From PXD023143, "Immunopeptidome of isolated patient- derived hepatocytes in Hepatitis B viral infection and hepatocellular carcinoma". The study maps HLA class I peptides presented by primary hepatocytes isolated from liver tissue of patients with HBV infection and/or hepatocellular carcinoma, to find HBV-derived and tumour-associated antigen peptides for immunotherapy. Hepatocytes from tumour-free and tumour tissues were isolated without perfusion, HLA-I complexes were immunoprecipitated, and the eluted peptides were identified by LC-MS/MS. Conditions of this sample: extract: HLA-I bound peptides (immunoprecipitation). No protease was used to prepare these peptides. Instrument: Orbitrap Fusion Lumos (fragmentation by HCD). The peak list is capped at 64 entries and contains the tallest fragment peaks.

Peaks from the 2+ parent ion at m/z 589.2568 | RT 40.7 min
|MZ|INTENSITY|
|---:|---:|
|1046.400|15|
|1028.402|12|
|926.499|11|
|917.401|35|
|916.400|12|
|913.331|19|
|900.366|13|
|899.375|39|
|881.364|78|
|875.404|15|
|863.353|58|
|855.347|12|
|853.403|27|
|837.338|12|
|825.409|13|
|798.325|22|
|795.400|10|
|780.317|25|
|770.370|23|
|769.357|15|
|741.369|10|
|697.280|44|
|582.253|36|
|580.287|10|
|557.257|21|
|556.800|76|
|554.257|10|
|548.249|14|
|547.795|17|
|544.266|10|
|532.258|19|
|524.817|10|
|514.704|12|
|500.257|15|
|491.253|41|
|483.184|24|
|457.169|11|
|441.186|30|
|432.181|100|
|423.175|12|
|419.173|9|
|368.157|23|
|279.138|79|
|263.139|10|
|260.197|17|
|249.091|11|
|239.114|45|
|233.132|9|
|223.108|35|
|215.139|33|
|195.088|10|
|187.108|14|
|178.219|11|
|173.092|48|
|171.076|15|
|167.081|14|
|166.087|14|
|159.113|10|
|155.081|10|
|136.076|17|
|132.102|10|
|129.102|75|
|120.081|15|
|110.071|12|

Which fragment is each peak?
y1 +L = 132.102, y2 +M[+15.9949] = 279.138, b2 +TH = 239.114, b3 +E = 368.157, b4 +D = 483.184, b5 +V = 582.253, b6 +D = 697.280, b7 +T = 798.325, b8 +T = 899.375, y2-CH4SO = 215.139, y5-CH4SO = 532.258, y8-CH4SO = 875.404, b7-H2O = 780.317, b8-H2O = 881.364, b8-H2O++ = 441.186, b9-H2O = 1028.402, b9-H2O++ = 514.704, a5 = 554.257, prec-CH4SO++ = 557.257, imm H = 110.071

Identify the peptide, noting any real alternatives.
THEDVDTTM[+15.9949]L [very high]

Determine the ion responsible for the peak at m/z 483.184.
At m/z 483.184: b4, corresponding to the first 4 residues (THED), charge 1+.

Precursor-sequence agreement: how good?
The calculated value is m/z 589.2557, and the resulting error is +1.8 ppm.